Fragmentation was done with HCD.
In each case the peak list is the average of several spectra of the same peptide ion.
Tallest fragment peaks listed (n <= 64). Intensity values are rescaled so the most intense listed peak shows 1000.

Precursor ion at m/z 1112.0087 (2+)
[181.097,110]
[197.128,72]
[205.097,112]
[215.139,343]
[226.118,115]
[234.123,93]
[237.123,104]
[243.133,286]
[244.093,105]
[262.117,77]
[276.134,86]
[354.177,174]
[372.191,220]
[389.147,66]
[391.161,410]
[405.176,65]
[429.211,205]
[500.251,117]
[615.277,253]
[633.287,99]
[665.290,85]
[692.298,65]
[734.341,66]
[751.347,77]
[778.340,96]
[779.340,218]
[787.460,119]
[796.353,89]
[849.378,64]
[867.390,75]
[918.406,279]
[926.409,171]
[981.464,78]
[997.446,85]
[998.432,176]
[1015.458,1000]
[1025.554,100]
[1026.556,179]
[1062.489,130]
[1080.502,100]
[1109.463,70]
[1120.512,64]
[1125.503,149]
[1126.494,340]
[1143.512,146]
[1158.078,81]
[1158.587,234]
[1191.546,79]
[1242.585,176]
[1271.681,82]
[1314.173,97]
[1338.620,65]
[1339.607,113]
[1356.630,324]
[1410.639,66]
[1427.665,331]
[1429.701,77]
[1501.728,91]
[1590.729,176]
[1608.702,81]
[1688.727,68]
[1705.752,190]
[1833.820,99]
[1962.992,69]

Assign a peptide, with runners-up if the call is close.
ELFGADYANVQPHSGSQANFA
Est. probability: 0.99
Next best: none found

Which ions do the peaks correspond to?
205.097  FG internal
215.139  a(2)
226.118  QP internal
234.123  NF-CO internal
237.123  y(2)
243.133  b(2)
244.093  GAD internal
262.117  NF internal
276.134  FGA internal
372.191  b(3)-H2O
391.161  FGAD internal
405.176  y(4)-NH3
429.211  b(4)-H2O
500.251  b(5)-H2O
615.277  b(6)-H2O
633.287  b(6)
778.340  b(7)-H2O
796.353  b(7)
849.378  b(8)-H2O
867.390  b(8)
918.406  y(9)
997.446  y(10)-H2O
998.432  y(10)-NH3
1015.458  y(10)
1062.489  b(10)-H2O
1080.502  b(10)
1125.503  y(11)-H2O
1126.494  y(11)-NH3
1143.512  y(11)
1242.585  y(12)
1338.620  y(13)-H2O
1339.607  y(13)-NH3
1356.630  y(13)
1410.639  y(14)-NH3
1427.665  y(14)
1590.729  y(15)
1688.727  y(16)-NH3
1705.752  y(16)
1833.820  y(18)

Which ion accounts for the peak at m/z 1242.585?
The ion at m/z 1242.585 is y(12), corresponding to the last 12 residues (VQPHSGSQANFA), charge 1+.

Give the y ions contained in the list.
y2, y9, y10, y11, y12, y13, y14, y15, y16 and y18.

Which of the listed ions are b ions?
b2, b6, b7, b8 and b10.

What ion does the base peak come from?
It is y(10) at m/z 1015.458: the last 10 residues (PHSGSQANFA), charge 1+.